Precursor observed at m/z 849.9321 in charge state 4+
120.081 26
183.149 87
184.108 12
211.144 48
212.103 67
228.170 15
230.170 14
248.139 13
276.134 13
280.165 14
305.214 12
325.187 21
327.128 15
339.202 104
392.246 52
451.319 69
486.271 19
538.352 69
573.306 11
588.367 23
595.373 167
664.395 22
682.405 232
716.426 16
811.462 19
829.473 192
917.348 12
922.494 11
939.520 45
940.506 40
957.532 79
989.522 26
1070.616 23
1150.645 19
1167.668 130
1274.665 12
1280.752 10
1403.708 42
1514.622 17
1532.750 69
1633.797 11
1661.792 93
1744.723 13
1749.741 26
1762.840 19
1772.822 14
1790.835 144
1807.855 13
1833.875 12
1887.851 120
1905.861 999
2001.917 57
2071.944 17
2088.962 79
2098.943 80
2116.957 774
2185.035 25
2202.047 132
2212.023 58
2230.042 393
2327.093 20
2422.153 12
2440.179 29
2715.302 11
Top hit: [TMTpro]-SPVQSADREEEEEDPNLPIQFSGSK[TMTpro] 0.99
Monoisotopic mass: 3395.6978 Da
Error: +0.4 ppm
Intensity explained: 95%
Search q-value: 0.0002
Protein's organism: Rattus norvegicus
Order not fixed by the main ion series: P2-V3, S5-D7, R8-E9, P15-N16
Ion assignments:
120.081	immonium F
183.149	internal LP-CO
184.108	internal PN-CO
211.144	internal LP
212.103	internal PN
248.139	internal QF-CO
276.134	internal QF
305.214	whole tag
325.187	internal PVQ
327.128	internal DPN
339.202	internal PIQ
392.246	b1
451.319	y1
486.271	internal PIQF
538.352	y2
573.306	internal PIQFS
588.367	b3
595.373	y3
664.395	y4-H2O
682.405	y4
716.426	b4
811.462	y5-H2O
829.473	y5
939.520	y6-H2O
940.506	y6-NH3
957.532	y6
989.522	b7
1070.616	y7
1150.645	y8-NH3
1167.668	y8
1274.665	b9
1280.752	y9
1403.708	b10
1532.750	b11
1633.797	a12
1661.792	b12
1762.840	a13
1772.822	b13-H2O
1790.835	b13
1887.851	b14-H2O
1905.861	b14
2088.962	a16
2098.943	b16-H2O
2116.957	b16
2202.047	a17
2212.023	b17-H2O
2230.042	b17
2327.093	b18
2422.153	b19-H2O
2440.179	b19
2715.302	b21

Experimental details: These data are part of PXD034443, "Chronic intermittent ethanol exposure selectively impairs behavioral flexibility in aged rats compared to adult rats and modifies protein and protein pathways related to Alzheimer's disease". Source organism: Rattus norvegicus. The digesting enzyme was trypsin. The instrument was Q Exactive HF.